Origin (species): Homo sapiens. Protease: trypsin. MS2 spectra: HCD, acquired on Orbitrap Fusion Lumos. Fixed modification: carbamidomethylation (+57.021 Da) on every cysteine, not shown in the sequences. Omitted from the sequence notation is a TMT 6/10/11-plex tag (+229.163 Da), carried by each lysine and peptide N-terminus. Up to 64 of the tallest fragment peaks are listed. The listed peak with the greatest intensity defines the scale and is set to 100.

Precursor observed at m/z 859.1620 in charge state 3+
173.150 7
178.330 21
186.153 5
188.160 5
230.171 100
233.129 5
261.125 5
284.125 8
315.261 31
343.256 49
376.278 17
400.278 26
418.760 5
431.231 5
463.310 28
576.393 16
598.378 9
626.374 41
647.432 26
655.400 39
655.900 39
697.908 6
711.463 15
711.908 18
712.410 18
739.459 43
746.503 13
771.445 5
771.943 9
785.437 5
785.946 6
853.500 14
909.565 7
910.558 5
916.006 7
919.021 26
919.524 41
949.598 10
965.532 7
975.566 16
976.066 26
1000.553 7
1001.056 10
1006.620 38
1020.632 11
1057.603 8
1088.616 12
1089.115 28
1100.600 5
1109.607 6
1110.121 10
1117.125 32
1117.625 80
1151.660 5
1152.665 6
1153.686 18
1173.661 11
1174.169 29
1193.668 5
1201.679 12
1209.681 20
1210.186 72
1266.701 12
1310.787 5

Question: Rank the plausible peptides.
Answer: LGPEIPLAMDRFPYVALSK
ID confidence: 99%

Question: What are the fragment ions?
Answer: 230.171 -> whole tag, 233.129 -> int(PY-28), 261.125 -> int(PY), 284.125 -> int(GPE), 315.261 -> a1, 343.256 -> b1, 376.278 -> y1, 400.278 -> b2, 431.231 -> int(PYVA), 463.310 -> y2, 576.393 -> y3, 598.378 -> a4, 626.374 -> b4, 647.432 -> y4, 655.400 -> y9^2, 655.900 -> y9^2+i, 711.463 -> a5, 711.908 -> b11^2, 712.410 -> b11^2+i, 739.459 -> b5, 746.503 -> y5, 785.437 -> b12^2, 785.946 -> b12^2+i, 853.500 -> p-17^3, 909.565 -> y6, 919.021 -> y14^2, 919.524 -> y14^2+i, 949.598 -> b7, 975.566 -> y15^2, 976.066 -> y15^2+i, 1000.553 -> b16^2, 1001.056 -> b16^2+i, 1006.620 -> y7, 1020.632 -> b8, 1088.616 -> y17^2, 1089.115 -> y17^2+i, 1100.600 -> b18^2, 1117.125 -> y18^2, 1117.625 -> y18^2+i, 1153.686 -> y8, 1266.701 -> b10

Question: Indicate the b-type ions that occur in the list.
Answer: b1, b2, b4, b5, b7, b8, b10, b11, b12, b16 and b18.